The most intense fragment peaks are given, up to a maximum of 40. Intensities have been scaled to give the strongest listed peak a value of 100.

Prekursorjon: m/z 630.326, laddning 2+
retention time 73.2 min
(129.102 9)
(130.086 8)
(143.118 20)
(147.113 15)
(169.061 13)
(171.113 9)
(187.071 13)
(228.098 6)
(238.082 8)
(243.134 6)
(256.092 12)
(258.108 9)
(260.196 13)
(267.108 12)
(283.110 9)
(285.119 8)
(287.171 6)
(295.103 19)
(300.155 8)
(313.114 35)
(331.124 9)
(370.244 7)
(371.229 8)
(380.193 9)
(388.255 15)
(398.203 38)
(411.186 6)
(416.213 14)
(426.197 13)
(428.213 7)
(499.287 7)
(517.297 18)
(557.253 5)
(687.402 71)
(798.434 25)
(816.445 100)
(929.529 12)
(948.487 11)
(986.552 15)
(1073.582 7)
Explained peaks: 129.102 y1-H2O | 130.086 y1-NH3 | 143.118 internal-GI-CO | 147.113 y1 | 169.061 b2-H2O | 171.113 internal-GI | 187.071 b2 | 243.134 internal-IE | 256.092 b3-H2O | 258.108 internal-EQ | 260.196 y2 | 300.155 internal-GIE | 313.114 b4-H2O | 331.124 b4 | 370.244 y3-H2O | 371.229 y3-NH3 | 388.255 y3 | 426.197 b5-H2O | 428.213 internal-GLEQ | 499.287 y4-H2O | 517.297 y4 | 687.402 y6 | 798.434 y7-H2O | 816.445 y7 | 929.529 y8 | 986.552 y9 | 1073.582 y10
Likeliest peptide: EGSGIEGLEQLK (0.99)
Molecular formula: C53H90N14O21
Bond coverage: 9 of 11
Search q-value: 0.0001
Residues whose order the peaks leave open: E1-G2, G7-L8

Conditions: The sample under study is from Marchantia polymorpha. Digest: trypsin. Instrument and fragmentation method: Orbitrap Exploris 480, HCD.